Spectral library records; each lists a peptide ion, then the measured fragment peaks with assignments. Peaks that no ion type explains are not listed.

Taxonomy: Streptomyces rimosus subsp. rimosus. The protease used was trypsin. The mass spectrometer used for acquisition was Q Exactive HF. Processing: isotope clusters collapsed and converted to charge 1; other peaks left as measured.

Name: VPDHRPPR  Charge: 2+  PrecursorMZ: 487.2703
m/z 662.39 I 1000 = y5
m/z 973.54 I 797 = precursor
m/z 110.07 I 448 = immonium H
m/z 874.47 I 149 = y7
m/z 857.44 I 143 = y7-NH3
m/z 70.07 I 134 = immonium P
m/z 72.08 I 121 = immonium V
m/z 369.23 I 99 = y3
m/z 175.12 I 96 = y1
m/z 323.18 I 67 = y5-NH3++
m/z 777.41 I 47 = y6
m/z 112.09 I 39 = immonium R-NH3
m/z 380.70 I 28 = y6-NH3++
m/z 428.73 I 21 = y7-H2O++
m/z 605.32 I 21 = b5
m/z 760.39 I 17 = y6-NH3
Certainty: confident, 98%

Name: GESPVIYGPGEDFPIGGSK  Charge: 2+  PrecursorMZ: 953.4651
m/z 1160.56 I 1000 = y12
m/z 1323.63 I 856 = y13
m/z 558.33 I 585 = y6
m/z 1103.54 I 515 = y11
m/z 197.13 I 382 = int. PV
m/z 705.39 I 333 = y7
m/z 169.13 I 276 = int. PV-CO
m/z 310.21 I 256 = int. PVI
m/z 1436.71 I 253 = y14
m/z 211.14 I 178 = int. PI
m/z 470.23 I 177 = b5
m/z 284.16 I 173 = int. SPV
m/z 348.19 I 146 = y4
m/z 183.15 I 131 = int. PI-CO
m/z 583.31 I 130 = b6
m/z 820.42 I 123 = y8
m/z 228.13 I 108 = int. IGG
m/z 452.22 I 92 = b5-H2O
m/z 944.46 I 90 = precursor-H2O++
m/z 1142.55 I 84 = y12-H2O
m/z 185.09 I 82 = int. SP
m/z 136.08 I 81 = immonium Y
m/z 1305.62 I 73 = y13-H2O
m/z 187.07 I 73 = b2
m/z 442.23 I 71 = a5
m/z 213.16 I 70 = int. VI
m/z 341.15 I 67 = int. GPGE
m/z 1006.49 I 66 = y10
m/z 185.16 I 64 = int. VI-CO
m/z 397.24 I 59 = int. SPVI
m/z 274.10 I 56 = b3
m/z 371.16 I 53 = b4
m/z 147.11 I 45 = y1
Certainty: confident, 99%

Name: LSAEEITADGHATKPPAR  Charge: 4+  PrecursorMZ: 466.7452
m/z 175.12 I 1000 = y1
m/z 1221.64 I 598 = y12
m/z 440.26 I 448 = y4
m/z 934.51 I 267 = y9
m/z 1120.59 I 240 = y11
m/z 1334.71 I 203 = y13
m/z 740.45 I 197 = y7
m/z 1049.55 I 182 = y10
m/z 173.13 I 113 = a2
m/z 669.40 I 111 = y6
m/z 158.09 I 100 = y1-NH3
m/z 246.16 I 98 = y2
m/z 568.35 I 84 = y5
m/z 254.15 I 81 = b3-H2O
m/z 288.12 I 75 = int. SAE
Certainty: confident, 99%